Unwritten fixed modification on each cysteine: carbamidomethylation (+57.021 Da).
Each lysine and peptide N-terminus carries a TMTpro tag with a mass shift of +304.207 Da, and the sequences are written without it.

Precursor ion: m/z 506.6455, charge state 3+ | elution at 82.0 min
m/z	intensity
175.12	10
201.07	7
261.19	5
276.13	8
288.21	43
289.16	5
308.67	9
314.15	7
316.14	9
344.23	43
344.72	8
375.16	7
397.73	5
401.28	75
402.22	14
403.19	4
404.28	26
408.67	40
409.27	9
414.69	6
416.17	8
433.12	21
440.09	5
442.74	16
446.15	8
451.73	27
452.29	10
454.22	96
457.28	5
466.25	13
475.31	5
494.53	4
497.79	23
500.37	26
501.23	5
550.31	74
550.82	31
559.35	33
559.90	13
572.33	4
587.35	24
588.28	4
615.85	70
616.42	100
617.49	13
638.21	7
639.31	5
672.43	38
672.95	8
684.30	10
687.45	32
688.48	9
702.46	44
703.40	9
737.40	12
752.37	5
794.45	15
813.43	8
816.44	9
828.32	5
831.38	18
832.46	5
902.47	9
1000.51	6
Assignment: VVIAEDSVLLR (confidence 99%)
Calculated mass: 1516.9149 Da
Bonds covered: 9 of 10
Marked peaks:
m/z 175.12: y1
m/z 201.07: y3²⁺
m/z 288.21: y2
m/z 308.67: b3²⁺
m/z 344.23: b4²⁺
m/z 401.28: y3
m/z 402.22: y3 M+1
m/z 404.28: b1
m/z 408.67: b5²⁺
m/z 416.17: y7²⁺
m/z 442.74: y8-H2O²⁺
m/z 451.73: y8²⁺
m/z 457.28: b6-H2O²⁺
m/z 466.25: b6²⁺
m/z 475.31: a2
m/z 500.37: y4
m/z 501.23: y4 M+1
m/z 550.31: b8-H2O²⁺
m/z 559.35: b8²⁺
m/z 587.35: y5
m/z 588.28: y5 M+1
m/z 615.85: b9²⁺
m/z 616.42: b3
m/z 617.49: b3 M+1
m/z 672.43: b10²⁺
m/z 687.45: b4
m/z 688.48: b4 M+1
m/z 702.46: y6
m/z 703.40: y6 M+1
m/z 813.43: y7-H2O
m/z 816.44: b5
m/z 831.38: y7
m/z 832.46: y7 M+1
m/z 902.47: y8
m/z 1000.51: b7-H2O

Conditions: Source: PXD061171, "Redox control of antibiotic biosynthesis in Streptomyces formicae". The sample was prepared from Streptomyces formicae. Enzymatic digestion was performed using trypsin. These are CID spectra acquired on Orbitrap Eclipse. Expect fragment mass errors of up to 0.5 m/z.